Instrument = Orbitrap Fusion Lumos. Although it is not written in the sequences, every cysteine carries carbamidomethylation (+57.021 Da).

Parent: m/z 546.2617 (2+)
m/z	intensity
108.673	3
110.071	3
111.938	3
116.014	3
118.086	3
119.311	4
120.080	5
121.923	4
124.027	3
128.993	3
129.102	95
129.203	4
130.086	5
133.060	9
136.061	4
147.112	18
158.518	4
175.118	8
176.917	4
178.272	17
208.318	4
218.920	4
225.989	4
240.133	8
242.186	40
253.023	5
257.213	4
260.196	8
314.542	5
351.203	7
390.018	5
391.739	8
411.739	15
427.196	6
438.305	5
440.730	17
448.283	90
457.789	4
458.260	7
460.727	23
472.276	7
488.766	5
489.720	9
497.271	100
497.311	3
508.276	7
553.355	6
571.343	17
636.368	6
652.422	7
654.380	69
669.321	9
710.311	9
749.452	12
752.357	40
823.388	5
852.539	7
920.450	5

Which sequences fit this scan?
KIT[Phospho]DT[Phospho]LLK (0.90) / IKT[Phospho]DT[Phospho]LLK (0.10)
These differ by one swap of neighbours.

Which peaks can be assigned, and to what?
497.271  precursor-H3PO4++
129.102  y1-H2O+
242.186  b2+
752.357  y6-H3PO4+
147.112  y1+
571.343  y5-H3PO4+
669.321  y5+
260.196  y2+
130.086  y1-NH3+